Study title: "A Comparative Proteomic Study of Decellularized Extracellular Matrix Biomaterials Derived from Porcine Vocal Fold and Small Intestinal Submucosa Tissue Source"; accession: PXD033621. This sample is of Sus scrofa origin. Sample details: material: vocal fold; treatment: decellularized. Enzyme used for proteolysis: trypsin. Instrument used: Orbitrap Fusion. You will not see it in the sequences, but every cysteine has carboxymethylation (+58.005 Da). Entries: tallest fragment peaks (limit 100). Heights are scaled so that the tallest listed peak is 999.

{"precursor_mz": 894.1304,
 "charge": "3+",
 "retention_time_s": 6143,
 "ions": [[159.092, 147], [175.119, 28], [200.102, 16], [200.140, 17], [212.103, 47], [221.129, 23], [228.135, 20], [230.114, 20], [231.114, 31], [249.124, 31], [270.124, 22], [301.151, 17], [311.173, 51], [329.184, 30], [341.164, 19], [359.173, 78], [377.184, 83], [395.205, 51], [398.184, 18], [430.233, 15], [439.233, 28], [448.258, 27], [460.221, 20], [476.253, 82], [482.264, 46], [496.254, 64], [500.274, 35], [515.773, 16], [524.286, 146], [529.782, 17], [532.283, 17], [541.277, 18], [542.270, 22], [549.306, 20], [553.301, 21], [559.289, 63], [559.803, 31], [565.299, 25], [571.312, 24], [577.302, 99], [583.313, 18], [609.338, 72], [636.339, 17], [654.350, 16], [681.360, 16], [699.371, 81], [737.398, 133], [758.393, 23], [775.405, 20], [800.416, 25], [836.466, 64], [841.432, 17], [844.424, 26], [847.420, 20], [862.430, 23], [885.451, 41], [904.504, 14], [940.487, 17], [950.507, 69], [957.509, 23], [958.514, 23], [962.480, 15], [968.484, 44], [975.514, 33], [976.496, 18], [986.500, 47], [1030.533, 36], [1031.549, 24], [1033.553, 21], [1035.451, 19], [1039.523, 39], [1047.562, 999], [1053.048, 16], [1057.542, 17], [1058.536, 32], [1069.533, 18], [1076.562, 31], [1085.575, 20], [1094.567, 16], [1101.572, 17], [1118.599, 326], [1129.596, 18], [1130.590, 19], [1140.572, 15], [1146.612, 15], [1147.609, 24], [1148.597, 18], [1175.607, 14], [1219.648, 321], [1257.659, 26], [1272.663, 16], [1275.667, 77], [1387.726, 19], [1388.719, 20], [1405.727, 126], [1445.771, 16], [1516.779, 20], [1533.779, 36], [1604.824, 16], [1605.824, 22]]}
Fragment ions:
* 175.119 = y1
* 395.205 = y3
* 496.254 = y4
* 609.338 = y5
* 737.398 = y6
* 836.466 = y7
* 950.507 = y8
* 1047.562 = y9
* 524.286 = y9++
* 1118.599 = y10
* 559.803 = y10++
* 1219.648 = y11
* 1405.727 = y12
* 1533.779 = y13
* 1604.824 = y14
* 249.124 = b2
* 377.184 = b3
* 476.253 = b4
* 577.302 = b5
* 775.405 = b7
* 862.430 = b8
* 975.514 = b9
* 1076.562 = b10
* 1147.609 = b11
* 1275.667 = b12
* 1030.533 = y9-NH3
* 515.773 = y9-NH3++
* 1101.572 = y10-NH3
* 1387.726 = y12-H2O
* 758.393 = y13-H2O++
* 1094.567 = y20-NH3++
* 231.114 = b2-H2O
* 359.173 = b3-H2O
* 559.289 = b5-H2O
* 844.424 = b8-H2O
* 957.509 = b9-H2O
* 1129.596 = b11-H2O
* 1257.659 = b12-H2O
* 221.129 = a2
* 448.258 = a4
* 549.306 = a5
* 200.102 = internal-AQ
* 200.140 = internal-QV-CO
* 212.103 = internal-PN
* 228.135 = internal-QV
* 230.114 = internal-TQ
* 301.151 = internal-TAQ
* 311.173 = internal-PNV
* 329.184 = internal-TQV
* 430.233 = internal-TQVT
* 439.233 = internal-PNVQ
* 500.274 = internal-PTSLT
* 571.312 = internal-PTSLTA
* 159.092 = W immonium
* 958.514 = b9-H2O isotope
* 1130.590 = b11-H2O isotope
* 1388.719 = y12-H2O isotope
* 1605.824 = y14 isotope
Sequences that fit:
#1 FTQVTPTSLTAQWTAPNVQLTGYR | 99%
Mods: none
Chemical formula: C121H186N32O37
Monoisotopic mass: 2679.3657 Da
Mass error: +1.4 ppm
Bond coverage: 20 of 23
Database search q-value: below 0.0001
Precursor neutral mass: 2679.369 Da